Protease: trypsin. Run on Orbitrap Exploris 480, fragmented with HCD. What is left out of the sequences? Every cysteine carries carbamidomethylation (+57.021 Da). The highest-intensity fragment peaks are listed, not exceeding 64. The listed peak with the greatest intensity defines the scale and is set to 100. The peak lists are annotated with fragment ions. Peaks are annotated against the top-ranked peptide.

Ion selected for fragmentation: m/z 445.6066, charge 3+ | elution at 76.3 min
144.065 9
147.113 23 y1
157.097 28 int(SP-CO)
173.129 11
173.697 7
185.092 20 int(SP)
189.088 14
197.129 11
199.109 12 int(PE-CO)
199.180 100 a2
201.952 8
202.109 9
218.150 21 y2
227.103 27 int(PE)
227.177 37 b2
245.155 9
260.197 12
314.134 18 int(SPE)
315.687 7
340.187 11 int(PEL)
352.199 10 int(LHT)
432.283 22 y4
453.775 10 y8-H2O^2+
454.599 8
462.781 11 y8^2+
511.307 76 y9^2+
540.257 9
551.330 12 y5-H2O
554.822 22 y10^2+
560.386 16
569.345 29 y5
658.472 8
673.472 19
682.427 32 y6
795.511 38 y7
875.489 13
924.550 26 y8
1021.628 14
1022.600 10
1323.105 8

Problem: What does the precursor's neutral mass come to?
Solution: Applying (m/z − 1.00728) × 3 yields 1333.798 Da.

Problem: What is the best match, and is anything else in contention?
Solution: ILSPELLHTLAK
Posterior probability: 99%

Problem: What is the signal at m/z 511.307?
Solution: It is y9^2+ at m/z 511.307: the last 9 residues (PELLHTLAK), charge 2+.

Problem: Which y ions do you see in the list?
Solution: y1, y2, y4, y5, y6, y7, y8, y9 and y10.

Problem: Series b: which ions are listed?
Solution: b2.

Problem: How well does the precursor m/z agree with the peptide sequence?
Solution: The deviation from the calculated m/z of 445.6063 is +0.8 ppm.